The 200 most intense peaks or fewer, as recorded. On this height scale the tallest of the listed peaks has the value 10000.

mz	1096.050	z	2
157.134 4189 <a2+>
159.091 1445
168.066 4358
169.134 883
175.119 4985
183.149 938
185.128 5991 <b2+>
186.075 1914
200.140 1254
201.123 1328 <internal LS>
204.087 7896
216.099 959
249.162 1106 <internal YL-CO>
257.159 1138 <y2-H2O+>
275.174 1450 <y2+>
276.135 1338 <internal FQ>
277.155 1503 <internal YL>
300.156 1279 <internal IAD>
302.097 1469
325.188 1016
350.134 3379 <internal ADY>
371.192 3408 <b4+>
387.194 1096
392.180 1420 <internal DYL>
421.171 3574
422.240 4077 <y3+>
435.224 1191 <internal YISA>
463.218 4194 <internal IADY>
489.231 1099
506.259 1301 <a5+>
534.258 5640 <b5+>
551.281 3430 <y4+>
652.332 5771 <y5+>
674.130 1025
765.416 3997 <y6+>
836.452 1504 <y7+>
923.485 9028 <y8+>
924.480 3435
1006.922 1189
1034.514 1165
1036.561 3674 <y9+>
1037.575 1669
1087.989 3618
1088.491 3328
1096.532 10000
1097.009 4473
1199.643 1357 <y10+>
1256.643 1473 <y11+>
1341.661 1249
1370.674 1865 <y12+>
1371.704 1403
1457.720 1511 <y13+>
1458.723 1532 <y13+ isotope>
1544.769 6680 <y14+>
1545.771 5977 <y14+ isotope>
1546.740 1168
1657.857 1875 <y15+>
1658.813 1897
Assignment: AIADYLSSNGYISALTEFQK [99%]
PTMs: none
Elemental formula: C99H151N23O33
Bonds covered: 16 of 19
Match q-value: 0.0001
Order taken from the database: A1-I2, A3-D4, Q19-K20

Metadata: The sample originates from Dreissena polymorpha. Peptides were produced with trypsin as the protease. Acquisition instrument: Q Exactive HF.